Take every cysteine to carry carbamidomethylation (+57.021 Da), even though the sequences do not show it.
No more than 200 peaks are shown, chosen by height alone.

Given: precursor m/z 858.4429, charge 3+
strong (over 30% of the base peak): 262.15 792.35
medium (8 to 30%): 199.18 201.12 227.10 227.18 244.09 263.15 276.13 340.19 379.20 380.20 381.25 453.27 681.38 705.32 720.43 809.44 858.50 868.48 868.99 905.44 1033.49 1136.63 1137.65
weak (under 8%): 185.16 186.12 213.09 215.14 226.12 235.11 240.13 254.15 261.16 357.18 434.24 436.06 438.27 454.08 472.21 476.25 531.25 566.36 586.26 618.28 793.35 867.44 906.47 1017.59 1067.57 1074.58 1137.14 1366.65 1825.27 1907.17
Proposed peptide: LLTAPELILDQWFQLSSSGPN(deam)SR 90%
Molecular formula: C116H181N29O37 | Calculated monoisotopic mass: 2572.3173 Da | Precursor error: -4.1 ppm | Share of listed intensity explained: 62% | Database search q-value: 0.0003 | Species: Homo sapiens | Residues whose order the peaks leave open: T3-Q11, W12-F13, G19-N21, S22-R23
Labelled peaks: a2 at 199.18, internal LS at 201.12, internal PN(deam) at 213.09, internal LT at 215.14, internal PE at 227.10, b2 at 227.18, internal DQ at 244.09, y2 at 262.15, y2 iso1 at 263.15, internal FQ at 276.13, internal PEL at 340.19, internal LDQ at 357.18, b4-H2O at 381.25, internal PELI at 453.27, internal FQLS at 476.25, y5 at 531.25, internal PELIL at 566.36, y6 at 618.28, y7 at 705.32, b7-H2O at 720.43, y8 at 792.35, y8 iso1 at 793.35, y9 at 905.44, y10 at 1033.49, y12 at 1366.65

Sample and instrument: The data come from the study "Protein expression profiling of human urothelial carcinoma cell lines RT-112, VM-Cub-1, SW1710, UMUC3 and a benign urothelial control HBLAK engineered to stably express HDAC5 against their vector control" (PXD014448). Origin (species): Homo sapiens. Sample details: strain: SW1710; material: cultured cells; genotype: empty vector control; health: urothelial carcinoma; medium: DMEM GlutaMAX with 10% fetal calf serum. The proteins underwent trypsin digestion. How were the spectra acquired? On Q Exactive, using HCD.